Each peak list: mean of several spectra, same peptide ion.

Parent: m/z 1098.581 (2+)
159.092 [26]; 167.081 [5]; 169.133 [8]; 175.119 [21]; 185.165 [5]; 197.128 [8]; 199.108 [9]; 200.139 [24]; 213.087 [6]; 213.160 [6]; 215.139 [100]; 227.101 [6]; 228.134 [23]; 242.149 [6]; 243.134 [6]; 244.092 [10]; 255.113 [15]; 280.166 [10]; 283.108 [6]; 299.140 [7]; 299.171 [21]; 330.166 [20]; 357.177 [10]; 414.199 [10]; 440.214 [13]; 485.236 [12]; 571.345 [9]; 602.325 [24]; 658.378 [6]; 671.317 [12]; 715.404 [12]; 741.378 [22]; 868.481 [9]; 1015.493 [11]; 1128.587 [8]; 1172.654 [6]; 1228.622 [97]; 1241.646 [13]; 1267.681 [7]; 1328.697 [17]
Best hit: NIADAWKESLLSPSLIQDPV
Match confidence: 0.99
Other possibilities: n/a
Modified residues: none
Formula: C99H158N24O32
Explained intensity: 55%
From protein: Flagellar secretion chaperone FliS (fliS, P26608)
Fragment annotation: 215.139: y2, 159.092: imm(W), 200.139: a2, 228.134: b2, 299.171: b3, 330.166: y3, 1328.697: b12, 440.214: y4-H2O, 1241.646: b11, 485.236: b5, 671.317: b6, 1015.493: b9, 414.199: b4, 244.092: int(QD), 357.177: int(IQD), 868.481: y8, 197.128: y2-H2O, 1128.587: b10, 242.149: int(IQ), 213.087: int(DP)

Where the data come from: The biological source of the sample is Escherichia coli. Note that fragmentation was by HCD.